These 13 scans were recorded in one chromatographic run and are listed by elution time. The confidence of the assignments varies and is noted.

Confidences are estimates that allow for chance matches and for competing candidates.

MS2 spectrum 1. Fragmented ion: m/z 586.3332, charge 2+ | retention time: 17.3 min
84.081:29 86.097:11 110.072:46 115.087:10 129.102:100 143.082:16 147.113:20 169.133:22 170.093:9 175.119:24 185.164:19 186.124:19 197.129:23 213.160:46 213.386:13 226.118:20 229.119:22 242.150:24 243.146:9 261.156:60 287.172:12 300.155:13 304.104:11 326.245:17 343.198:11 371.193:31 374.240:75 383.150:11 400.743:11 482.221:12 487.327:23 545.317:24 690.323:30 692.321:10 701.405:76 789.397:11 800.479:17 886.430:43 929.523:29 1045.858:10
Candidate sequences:
* AAVEVGVGQGRK with an M+1 precursor, 99%
Molecular formula: C49H87N17O16
Marked peaks: y1-H2O+ at 129.102 | y7+ at 701.405 | b4+ at 371.193 | y9+ at 929.523 | immonium K-NH3 at 84.081 | y5+ at 545.317 | b3+ at 242.150 | y1+ at 147.113 | y8+ at 800.479 | b2+ at 143.082 | internal AVE at 300.155 | y8++ at 400.743 | a4+ at 343.198 | a2+ at 115.087

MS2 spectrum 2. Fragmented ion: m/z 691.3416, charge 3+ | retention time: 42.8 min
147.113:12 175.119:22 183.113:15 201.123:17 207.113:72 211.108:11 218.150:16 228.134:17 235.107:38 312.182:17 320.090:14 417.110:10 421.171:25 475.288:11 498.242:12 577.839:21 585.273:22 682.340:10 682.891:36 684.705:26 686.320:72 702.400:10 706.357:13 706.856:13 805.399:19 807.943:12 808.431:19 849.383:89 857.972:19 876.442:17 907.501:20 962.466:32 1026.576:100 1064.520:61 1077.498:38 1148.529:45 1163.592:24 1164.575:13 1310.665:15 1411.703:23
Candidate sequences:
* INGM[Oxidation]DITFVTSANTDKEAK with an M+1 precursor, 99%
Molecular formula: C87H143N23O33S
Marked peaks: y10+ at 1064.520 | y11+ at 1163.592 | y13+ at 1411.703 | y7+ at 805.399 | y2-NH3+ at 201.123 | y8+ at 876.442 | b2+ at 228.134 | y2+ at 218.150 | y12+ at 1310.665 | internal GM[Oxidation]D at 320.090 | y13++ isotope at 706.856 | y13++ at 706.357 | y1+ at 147.113 | y4+ at 475.288 | b2-NH3+ at 211.108

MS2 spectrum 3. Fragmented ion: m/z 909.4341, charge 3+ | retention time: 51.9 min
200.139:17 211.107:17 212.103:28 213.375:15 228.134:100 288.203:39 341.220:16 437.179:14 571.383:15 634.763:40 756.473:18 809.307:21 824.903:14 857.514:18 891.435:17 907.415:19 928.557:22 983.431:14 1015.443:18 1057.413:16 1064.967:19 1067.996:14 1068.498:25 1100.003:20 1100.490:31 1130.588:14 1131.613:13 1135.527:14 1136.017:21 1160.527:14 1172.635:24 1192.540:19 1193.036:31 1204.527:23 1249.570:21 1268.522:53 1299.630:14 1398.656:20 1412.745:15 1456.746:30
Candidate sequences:
* LNLNAAVYRDPAGTPNFTQEDM[Oxidation]DR with an M+2 precursor, 90%
Molecular formula: C115H178N34O41S
Marked peaks: b2+ at 228.134 | y10+ at 1268.522 | y10++ at 634.763 | y21++ isotope at 1193.036 | b14+ at 1456.746 | internal PN at 212.103 | y19-CH4SO++ isotope at 1068.498 | y10-CH4SO+ at 1204.527 | y6+ at 809.307 | b21-NH3++ at 1136.017 | y19++ at 1100.003 | y21++ at 1192.540 | b2-NH3+ at 211.107 | a2+ at 200.139 | b3+ at 341.220 | y8+ at 1057.413 | y19-CH4SO++ at 1067.996 | y3+ at 437.179 | b10+ at 1130.588 | y21-CH4SO++ at 1160.527 | y20++ at 1135.527

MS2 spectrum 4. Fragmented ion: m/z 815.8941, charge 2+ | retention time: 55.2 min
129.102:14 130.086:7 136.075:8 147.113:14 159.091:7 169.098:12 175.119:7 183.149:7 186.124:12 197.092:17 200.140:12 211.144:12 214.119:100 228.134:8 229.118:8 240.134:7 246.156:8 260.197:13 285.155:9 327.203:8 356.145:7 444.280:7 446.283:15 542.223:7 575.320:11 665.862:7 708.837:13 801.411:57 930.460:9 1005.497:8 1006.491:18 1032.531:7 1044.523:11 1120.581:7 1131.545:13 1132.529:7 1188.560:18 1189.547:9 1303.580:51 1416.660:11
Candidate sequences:
* VNLN[Deamidated]GSNEPEEWIK with an M+1 precursor, 85%
Molecular formula: C71H108N18O26
Marked peaks: b2+ at 214.119 | y6+ at 801.411 | y11+ at 1303.580 | y10+ at 1188.560 | b2-NH3+ at 197.092 | y3+ at 446.283 | y1+ at 147.113 | y1-H2O+ at 129.102 | y12++ at 708.837 | y2+ at 260.197 | y9+ at 1131.545 | internal NL-CO at 200.140 | a2+ at 186.124 | y4+ at 575.320 | y12+ at 1416.660 | y7+ at 930.460 | internal NL at 228.134 | b3+ at 327.203 | internal LN[Deamidated] at 229.118 | internal EPE at 356.145 | immonium W at 159.091 | y1-NH3+ at 130.086 | internal PEEW at 542.223

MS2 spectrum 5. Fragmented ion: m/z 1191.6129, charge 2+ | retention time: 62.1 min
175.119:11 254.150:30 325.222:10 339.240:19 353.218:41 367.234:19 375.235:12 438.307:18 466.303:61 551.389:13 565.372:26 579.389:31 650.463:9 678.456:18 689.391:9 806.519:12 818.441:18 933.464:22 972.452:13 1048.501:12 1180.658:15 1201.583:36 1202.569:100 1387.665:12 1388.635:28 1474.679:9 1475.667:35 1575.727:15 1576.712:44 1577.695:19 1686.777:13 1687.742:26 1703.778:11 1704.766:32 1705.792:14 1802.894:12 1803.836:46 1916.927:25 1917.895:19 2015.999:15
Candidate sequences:
* LPGVVIVQTSGEPGN[Deamidated]DESNISIR, 98%
Molecular formula: C101H168N28O38 | Mass error: +1.6 ppm
Marked peaks: y11+ at 1202.569 | b5+ at 466.303 | y17+ at 1803.836 | y15+ at 1576.712 | internal PGVV at 353.218 | y14+ at 1475.667 | y16+ at 1704.766 | b6+ at 579.389 | internal PGV at 254.150 | y13+ at 1388.635 | y16-NH3+ at 1687.742 | internal PGVVIV at 565.372 | y18+ at 1916.927 | y8+ at 933.464 | b4+ at 367.234 | a4+ at 339.240 | b7+ at 678.456 | y7+ at 818.441 | a5+ at 438.307 | b12+ at 1180.658 | y19+ at 2015.999 | a6+ at 551.389 | y16-H2O+ at 1686.777 | y3+ at 375.235 | y9+ at 1048.501 | b8+ at 806.519 | y1+ at 175.119 | y6+ at 689.391 | a7+ at 650.463

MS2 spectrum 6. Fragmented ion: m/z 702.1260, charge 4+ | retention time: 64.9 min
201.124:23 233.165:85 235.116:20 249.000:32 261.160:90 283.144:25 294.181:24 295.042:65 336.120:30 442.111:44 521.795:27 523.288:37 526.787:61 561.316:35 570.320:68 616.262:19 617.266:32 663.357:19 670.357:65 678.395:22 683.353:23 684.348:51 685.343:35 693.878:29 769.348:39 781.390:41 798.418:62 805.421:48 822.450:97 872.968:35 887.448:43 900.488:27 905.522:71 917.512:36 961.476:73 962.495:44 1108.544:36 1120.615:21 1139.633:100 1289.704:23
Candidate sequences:
* QALKEIYAIN[Deamidated]GYIADPHGAVGYLGLR with an M+2 precursor, 90%
Molecular formula: C129H199N33O37
Marked peaks: y11+ at 1139.633 | y9+ at 905.522 | b5+ at 570.320 | y17++ at 887.448 | b8+ at 917.512 | internal N[Deamidated]GY at 336.120 | b8-NH3+ at 900.488 | y10++ at 521.795 | b12++ at 683.353 | y6+ at 678.395 | y13++ at 663.357

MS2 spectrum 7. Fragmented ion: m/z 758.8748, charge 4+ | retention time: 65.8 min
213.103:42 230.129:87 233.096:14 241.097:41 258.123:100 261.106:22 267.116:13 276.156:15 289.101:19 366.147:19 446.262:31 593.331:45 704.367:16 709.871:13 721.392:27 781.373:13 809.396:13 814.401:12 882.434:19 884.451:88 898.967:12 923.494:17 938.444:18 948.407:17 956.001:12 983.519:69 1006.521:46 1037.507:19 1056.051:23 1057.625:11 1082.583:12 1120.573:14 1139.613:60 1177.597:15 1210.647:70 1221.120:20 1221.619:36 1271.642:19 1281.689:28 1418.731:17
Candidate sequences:
* WAMTTSNEVTNHIQHAAGVVYQFGIEK with an M+1 precursor, 99%
Molecular formula: C135H203N37O41S
Marked peaks: b2+ at 258.123 | y7+ at 884.451 | a2+ at 230.129 | y11+ at 1210.647 | y8+ at 983.519 | y10+ at 1139.613 | y18++ at 1006.521 | y5+ at 593.331 | y22++ isotope at 1221.619 | y4+ at 446.262 | y12+ at 1281.689 | y6+ at 721.392 | y19++ at 1056.051 | y22++ at 1221.120 | y23++ at 1271.642 | b17-NH3++ at 938.444 | y13+ at 1418.731 | y19+++ at 704.367 | y2+ at 276.156 | y21++ at 1177.597 | internal MT at 233.096 | y20++ at 1120.573 | y13++ at 709.871 | y17++ at 956.001 | y22+++ at 814.401 | y9+ at 1082.583 | y16++ at 898.967

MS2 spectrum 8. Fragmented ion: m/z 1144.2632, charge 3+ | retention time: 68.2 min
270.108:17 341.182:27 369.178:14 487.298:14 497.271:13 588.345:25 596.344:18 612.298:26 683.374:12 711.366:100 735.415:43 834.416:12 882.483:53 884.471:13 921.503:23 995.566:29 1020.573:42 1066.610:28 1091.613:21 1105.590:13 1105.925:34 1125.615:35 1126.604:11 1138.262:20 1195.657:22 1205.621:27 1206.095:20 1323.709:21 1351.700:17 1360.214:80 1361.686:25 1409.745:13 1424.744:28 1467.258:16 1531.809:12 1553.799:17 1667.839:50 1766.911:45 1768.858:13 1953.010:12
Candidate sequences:
* DGPVKDVPLVANSGQSVVNETQEALFFTSRPK with an M+1 precursor, 99%
Molecular formula: C151H241N41O50
Marked peaks: b7+ at 711.366 | y25++ at 1360.214 | y7+ at 882.483 | y14+ at 1667.839 | y15+ at 1766.911 | y6+ at 735.415 | b10+ at 1020.573 | y31+++ isotope at 1105.925 | y8+ at 995.566 | y12+ at 1424.744 | y9+ at 1066.610 | a4+ at 341.182 | b6+ at 612.298 | y5+ at 588.345 | b9+ at 921.503 | y10+ at 1195.657 | b11+ at 1091.613 | y11+ at 1323.709 | precursor-NH3+++ at 1138.262 | y13+ at 1553.799 | b3+ at 270.108 | y25-NH3++ at 1351.700 | y27++ at 1467.258 | b4+ at 369.178 | y4+ at 487.298 | b5+ at 497.271 | y31+++ at 1105.590 | y26++ at 1409.745 | a7+ at 683.374 | y14++ at 834.416 | y17+ at 1953.010

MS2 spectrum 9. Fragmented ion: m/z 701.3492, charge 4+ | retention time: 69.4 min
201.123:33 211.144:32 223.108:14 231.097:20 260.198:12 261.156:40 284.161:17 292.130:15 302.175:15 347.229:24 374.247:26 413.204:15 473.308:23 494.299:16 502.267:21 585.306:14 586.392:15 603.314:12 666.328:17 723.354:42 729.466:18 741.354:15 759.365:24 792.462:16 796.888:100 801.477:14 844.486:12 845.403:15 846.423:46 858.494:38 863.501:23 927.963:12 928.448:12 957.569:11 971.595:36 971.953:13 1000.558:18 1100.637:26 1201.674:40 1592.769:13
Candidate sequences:
* AVPIYQTSSYVFNDTDHAANLFSLK with an M+1 precursor, 95%
Molecular formula: C128H189N31O40
Marked peaks: y14++ at 796.888 | y15++ at 846.423 | y13++ at 723.354 | y3+ at 347.229 | y8+ at 863.501 | internal PIYQ at 502.267 | y9+ at 1000.558 | y12++ at 666.328 | y7+ at 792.462 | y4+ at 494.299 | y22+++ at 845.403 | y14+ at 1592.769 | y16++ at 927.963 | internal PIYQT at 603.314 | y2+ at 260.198

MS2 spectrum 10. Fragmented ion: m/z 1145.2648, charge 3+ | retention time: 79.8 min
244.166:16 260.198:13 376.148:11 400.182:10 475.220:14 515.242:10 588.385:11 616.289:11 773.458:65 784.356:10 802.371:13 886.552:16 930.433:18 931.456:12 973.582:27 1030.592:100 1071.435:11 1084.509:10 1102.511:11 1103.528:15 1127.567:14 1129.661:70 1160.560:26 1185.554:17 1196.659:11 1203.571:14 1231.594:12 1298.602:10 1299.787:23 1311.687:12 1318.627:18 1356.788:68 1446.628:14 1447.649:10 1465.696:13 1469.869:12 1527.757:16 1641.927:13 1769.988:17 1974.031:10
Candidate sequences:
* IADSQTWQTATMGATVGAGDIGGIVGSIGQNTLLK with an M+2 precursor, 99%
Molecular formula: C147H243N41O51S
Marked peaks: y10+ at 1030.592 | y11+ at 1129.661 | y14+ at 1356.788 | y7+ at 773.458 | y9+ at 973.582 | y13+ at 1299.787 | b8+ at 930.433 | b11-H2O+ at 1185.554 | y19+ at 1769.988 | y8+ at 886.552 | b11+ at 1203.571 | y17+ at 1641.927 | y2+ at 260.198 | b7+ at 802.371 | y15+ at 1469.869 | b10+ at 1102.511 | b6+ at 616.289 | b10-H2O+ at 1084.509 | b5+ at 515.242 | b7-H2O+ at 784.356

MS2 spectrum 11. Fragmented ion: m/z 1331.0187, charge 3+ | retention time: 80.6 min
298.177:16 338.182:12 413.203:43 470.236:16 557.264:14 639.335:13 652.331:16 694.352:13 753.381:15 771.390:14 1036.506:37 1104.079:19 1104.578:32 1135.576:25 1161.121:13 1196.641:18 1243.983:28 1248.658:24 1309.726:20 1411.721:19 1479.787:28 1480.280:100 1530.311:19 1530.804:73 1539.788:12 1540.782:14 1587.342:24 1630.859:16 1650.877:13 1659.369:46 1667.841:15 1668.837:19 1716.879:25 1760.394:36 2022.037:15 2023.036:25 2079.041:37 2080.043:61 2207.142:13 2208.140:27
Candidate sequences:
* AGMPLSDGSITPEDILAIKGPSAVQ[Deamidated]QYLVNEVQEVYR with an M+2 precursor, 65%
* AGMPLSDGSITPEDILAIKGPSAVQQ[Deamidated]YLVNEVQEVYR with an M+2 precursor, 25%
Marked peaks for the first candidate: y26++ at 1480.280 | y27++ at 1530.804 | y18+ at 2080.043 | y30++ at 1659.369 | internal PLSD at 413.203 | y8+ at 1036.506 | y32++ at 1760.394 | y19++ at 1104.578 | y34+++ at 1243.983 | y19+ at 2208.140 | y17+ at 2023.036 | y31++ at 1716.879 | y9+ at 1135.576 | y28++ at 1587.342 | y10+ at 1248.658 | y23++ at 1309.726 | b17+ at 1668.837 | y11+ at 1411.721 | y21++ at 1196.641 | b5+ at 470.236 | y29++ at 1630.859 | internal PLS at 298.177 | y12+ isotope at 1540.782 | b24++ at 1161.121 | internal PEDILA at 639.335 | y5+ at 694.352 | y30-NH3++ at 1650.877 | y12+ at 1539.788 | y2+ at 338.182

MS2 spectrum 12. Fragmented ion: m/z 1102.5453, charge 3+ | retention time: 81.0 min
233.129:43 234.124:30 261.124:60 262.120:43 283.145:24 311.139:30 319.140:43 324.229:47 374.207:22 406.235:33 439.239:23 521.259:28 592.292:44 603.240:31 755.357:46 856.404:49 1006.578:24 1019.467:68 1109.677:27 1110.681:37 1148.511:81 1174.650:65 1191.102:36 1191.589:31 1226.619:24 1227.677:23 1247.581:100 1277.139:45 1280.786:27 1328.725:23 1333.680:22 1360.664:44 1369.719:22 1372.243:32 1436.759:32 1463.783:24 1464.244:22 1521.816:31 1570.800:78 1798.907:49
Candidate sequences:
* YFYEITYNSPGGLPMPLIVEYTYADGTTK with an M+2 precursor, 80%
* YFYEITYN[Deamidated]SPGGLPMPLIVEYTYADGTTK with an M+1 precursor, 5%
The 1 Da shift has two readings: isotope or deamidation.
Marked peaks for the first candidate: y11+ at 1247.581 | y10+ at 1148.511 | y14+ at 1570.800 | y9+ at 1019.467 | y16+ at 1798.907 | y8+ at 856.404 | internal PLI at 324.229 | y7+ at 755.357 | y6+ at 592.292 | y12+ at 1360.664 | b4+ at 603.240 | b2+ at 311.139 | y5+ at 521.259 | a2+ at 283.145 | internal LPMP at 439.239

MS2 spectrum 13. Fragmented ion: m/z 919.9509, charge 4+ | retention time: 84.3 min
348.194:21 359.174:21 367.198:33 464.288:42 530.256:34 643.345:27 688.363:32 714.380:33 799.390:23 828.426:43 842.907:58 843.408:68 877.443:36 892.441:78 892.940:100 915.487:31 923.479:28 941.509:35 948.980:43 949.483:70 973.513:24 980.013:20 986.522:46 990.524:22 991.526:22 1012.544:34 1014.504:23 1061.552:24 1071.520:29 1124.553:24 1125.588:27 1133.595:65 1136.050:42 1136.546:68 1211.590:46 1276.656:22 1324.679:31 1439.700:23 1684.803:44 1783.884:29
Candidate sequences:
* AASSNVLAYLAEN[Deamidated]VENMIVSSADLSNSDKTDGFLK with an M+2 precursor, 50%
* AASSNVLAYLAENVENMIVSSADLSNSDKTDGFLK with an M+3 precursor, 30%
* AASSNVLAYLAENVEN[Deamidated]MIVSSADLSNSDKTDGFLK with an M+2 precursor, 5%
The 1 Da shift has two readings: isotope or deamidation.
Marked peaks for the first candidate: y17++ isotope at 892.940 | y17++ at 892.441 | y18++ isotope at 949.483 | y21++ isotope at 1136.546 | y16++ isotope at 843.408 | y16++ at 842.907 | y11+ at 1211.590 | y16+ at 1684.803 | y18++ at 948.980 | y21++ at 1136.050 | y4+ at 464.288 | b9+ at 877.443 | b6+ at 530.256 | b8+ at 714.380 | y12+ at 1324.679 | y17+ at 1783.884 | y20++ at 1071.520 | y8+ at 923.479 | b7+ at 643.345 | b10-NH3+ at 973.513 | b11+ at 1061.552 | y10+ at 1124.553 | y19++ at 1014.504 | y13+ at 1439.700 | y15++ at 799.390 | b10+ isotope at 991.526 | b10+ at 990.524 | internal NMI at 359.174 | internal LAY at 348.194

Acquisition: Material from Maribacter sp. MAR_2009_72 was analysed. Sample conditions: strain: MAR_2009_72 (DSM 29384); material: cells; medium: HaHa_100V with 0.3 g/L casamino acids; treatment: galactose; dose: 2 g/L; time: harvest at OD600 0.25. The proteins had been digested by trypsin. Mass spectrometer Q Exactive HF, fragmentation HCD.